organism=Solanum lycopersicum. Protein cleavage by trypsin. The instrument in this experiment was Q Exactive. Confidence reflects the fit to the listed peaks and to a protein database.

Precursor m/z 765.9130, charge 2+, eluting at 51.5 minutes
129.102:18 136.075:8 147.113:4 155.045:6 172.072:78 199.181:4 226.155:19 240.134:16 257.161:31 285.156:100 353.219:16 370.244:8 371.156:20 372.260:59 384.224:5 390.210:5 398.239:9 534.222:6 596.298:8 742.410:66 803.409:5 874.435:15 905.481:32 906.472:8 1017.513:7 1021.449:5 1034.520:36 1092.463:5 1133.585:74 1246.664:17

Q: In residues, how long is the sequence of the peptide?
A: 14 residues long.

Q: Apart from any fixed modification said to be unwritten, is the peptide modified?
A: No modification to report.

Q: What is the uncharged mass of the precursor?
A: Evaluating 2 × (m/z − 1.00728) gives 1529.811 Da.

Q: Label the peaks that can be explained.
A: b3 at 285.156, b2 at 172.072, y10 at 1133.585, y7 at 742.410, y3 at 372.260, y9 at 1034.520, y8 at 905.481, a3 at 257.161, int PGTD at 371.156, int PK at 226.155, y1-H2O at 129.102, y11 at 1246.664, b4 at 398.239, a4 at 370.244, immonium Y at 136.075, b2-NH3 at 155.045, y1 at 147.113

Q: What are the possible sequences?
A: GNLIVEYPGTDPKK (confidence 99%)

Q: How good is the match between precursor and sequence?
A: Since the calculated m/z is 765.9118, the error works out to +1.6 ppm.

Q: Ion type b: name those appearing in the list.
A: b2, b3 and b4.

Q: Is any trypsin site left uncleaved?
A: Yes, 1: after K13.